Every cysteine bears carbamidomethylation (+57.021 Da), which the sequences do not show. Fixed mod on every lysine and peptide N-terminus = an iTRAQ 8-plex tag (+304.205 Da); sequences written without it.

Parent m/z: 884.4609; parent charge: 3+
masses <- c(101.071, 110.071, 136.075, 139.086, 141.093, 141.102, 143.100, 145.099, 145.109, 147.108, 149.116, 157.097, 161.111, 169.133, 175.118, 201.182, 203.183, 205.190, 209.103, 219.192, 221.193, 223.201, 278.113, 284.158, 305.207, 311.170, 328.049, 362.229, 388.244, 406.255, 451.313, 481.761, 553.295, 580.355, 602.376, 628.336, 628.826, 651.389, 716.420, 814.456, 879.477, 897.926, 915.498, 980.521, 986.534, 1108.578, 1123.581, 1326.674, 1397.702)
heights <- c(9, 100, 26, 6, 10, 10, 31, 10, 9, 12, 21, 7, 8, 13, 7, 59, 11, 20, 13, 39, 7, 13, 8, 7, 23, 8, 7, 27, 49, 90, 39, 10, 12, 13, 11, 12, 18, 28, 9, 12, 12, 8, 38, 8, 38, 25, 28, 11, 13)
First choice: TPVNYTQFAAMHATYAEK 0.99
Formula: C106[13C]14H183N29[15N]2O34S
Calculated monoisotopic mass: 2650.3675 Da
Protein: Glutathione peroxidase (A0A1X8VCI6)
Protein positions: 21-38
Organism: Ctenopharyngodon idella
Stretches of unproven order: P2-V3, F8-A9
Explained peaks:
m/z 451.313: y1
m/z 580.355: y2
m/z 651.389: y3
m/z 814.456: y4
m/z 915.498: y5
m/z 986.534: y6
m/z 1123.581: y7
m/z 406.255: b1
m/z 602.376: b3
m/z 716.420: b4
m/z 879.477: b5
m/z 980.521: b6
m/z 1108.578: b7
m/z 1326.674: b9
m/z 1397.702: b10
m/z 553.295: y7-H2O²⁺
m/z 209.103: int. HA
m/z 311.170: int. PVN
m/z 101.071: immonium Q
m/z 110.071: immonium H
m/z 136.075: immonium Y
m/z 305.207: cleaved tag

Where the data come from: Digestion of the proteins employed trypsin. The instrument used was Q Exactive.